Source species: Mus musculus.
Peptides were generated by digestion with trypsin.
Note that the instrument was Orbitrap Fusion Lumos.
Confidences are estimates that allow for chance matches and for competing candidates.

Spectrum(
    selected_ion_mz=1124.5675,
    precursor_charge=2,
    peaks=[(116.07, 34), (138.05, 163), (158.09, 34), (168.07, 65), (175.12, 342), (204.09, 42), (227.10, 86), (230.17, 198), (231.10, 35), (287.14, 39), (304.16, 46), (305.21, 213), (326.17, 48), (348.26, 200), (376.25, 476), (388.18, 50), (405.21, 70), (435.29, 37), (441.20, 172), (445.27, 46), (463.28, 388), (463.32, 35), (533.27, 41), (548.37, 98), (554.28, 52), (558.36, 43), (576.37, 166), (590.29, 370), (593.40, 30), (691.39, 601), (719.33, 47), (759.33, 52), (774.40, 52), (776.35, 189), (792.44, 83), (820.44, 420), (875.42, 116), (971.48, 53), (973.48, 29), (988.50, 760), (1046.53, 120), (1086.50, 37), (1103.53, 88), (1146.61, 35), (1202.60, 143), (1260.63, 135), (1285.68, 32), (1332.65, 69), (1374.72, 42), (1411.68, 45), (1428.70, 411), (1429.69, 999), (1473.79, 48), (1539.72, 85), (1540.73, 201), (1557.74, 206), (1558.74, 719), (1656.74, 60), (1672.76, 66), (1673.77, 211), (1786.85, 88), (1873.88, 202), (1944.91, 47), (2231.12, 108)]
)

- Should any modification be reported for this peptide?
  Yes, it bears a TMTpro tag on the N-terminus.

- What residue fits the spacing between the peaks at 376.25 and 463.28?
  They sit 87.03 apart, and that matches serine (S) (residue mass 87.03).

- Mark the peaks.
  175.12 = y1, 304.16 = y2, 405.21 = y3, 533.27 = y4, 590.29 = y5, 719.33 = y6, 776.35 = y7, 875.42 = y8, 988.50 = y9, 1103.53 = y10, 1202.60 = y11, 1428.70 = y13, 1557.74 = y14, 1672.76 = y15, 376.25 = b1, 463.28 = b2, 576.37 = b3, 691.39 = b4, 820.44 = b5, 1046.53 = b7, 1260.63 = b9, 158.09 = y1-NH3, 287.14 = y2-NH3, 388.18 = y3-NH3, 759.33 = y7-NH3, 971.48 = y9-NH3, 1086.50 = y10-NH3, 1411.68 = y13-NH3, 1539.72 = y14-H2O, 445.27 = b2-H2O, 558.36 = b3-H2O, 348.26 = a1, 435.29 = a2, 548.37 = a3, 792.44 = a5, 227.10 = int(EP), 231.10 = int(TE), 326.17 = int(PEV), 441.20 = int(PEVD), 554.28 = int(PEVDI), 305.21 = tag ion

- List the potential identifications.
  (tmtpro)-ASIDEPEVDIVGEGQTER
Confidence: 99%
Also possible: -